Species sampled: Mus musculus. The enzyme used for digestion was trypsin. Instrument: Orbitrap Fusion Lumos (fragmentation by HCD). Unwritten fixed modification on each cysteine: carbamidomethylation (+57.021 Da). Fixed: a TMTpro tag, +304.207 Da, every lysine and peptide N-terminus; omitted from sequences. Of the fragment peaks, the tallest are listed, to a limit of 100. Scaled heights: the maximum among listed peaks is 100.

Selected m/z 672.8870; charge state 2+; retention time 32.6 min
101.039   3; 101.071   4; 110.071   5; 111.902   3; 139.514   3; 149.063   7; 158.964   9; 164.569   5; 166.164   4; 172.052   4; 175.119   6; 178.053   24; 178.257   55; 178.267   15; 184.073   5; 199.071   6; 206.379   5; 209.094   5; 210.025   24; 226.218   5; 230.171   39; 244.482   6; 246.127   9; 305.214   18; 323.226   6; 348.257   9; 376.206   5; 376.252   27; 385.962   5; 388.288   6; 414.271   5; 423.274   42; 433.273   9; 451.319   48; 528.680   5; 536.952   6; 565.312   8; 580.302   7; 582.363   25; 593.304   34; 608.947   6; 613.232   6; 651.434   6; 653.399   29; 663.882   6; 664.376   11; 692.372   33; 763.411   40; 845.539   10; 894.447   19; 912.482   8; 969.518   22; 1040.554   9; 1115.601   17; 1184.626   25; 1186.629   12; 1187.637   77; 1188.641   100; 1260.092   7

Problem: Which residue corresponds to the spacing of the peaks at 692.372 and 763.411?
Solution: Gap 71.039: alanine (A), residue mass 71.037.

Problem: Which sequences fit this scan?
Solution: AGCVAMK (confidence 99%)

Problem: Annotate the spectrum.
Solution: 305.214 = tag ion; 348.257 = a1; 376.252 = b1; 433.273 = b2; 451.319 = y1; 565.312 = a3; 582.363 = y2; 593.304 = b3; 653.399 = y3; 663.882 = precursor-H2O^2; 664.376 = precursor-NH3^2; 692.372 = b4; 763.411 = b5; 894.447 = b6; 969.518 = y6

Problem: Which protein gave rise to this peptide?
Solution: Macrophage mannose receptor 1 (Mrc1, Q61830), residues 598 to 604.

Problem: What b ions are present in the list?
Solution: b1, b2, b3, b4, b5 and b6.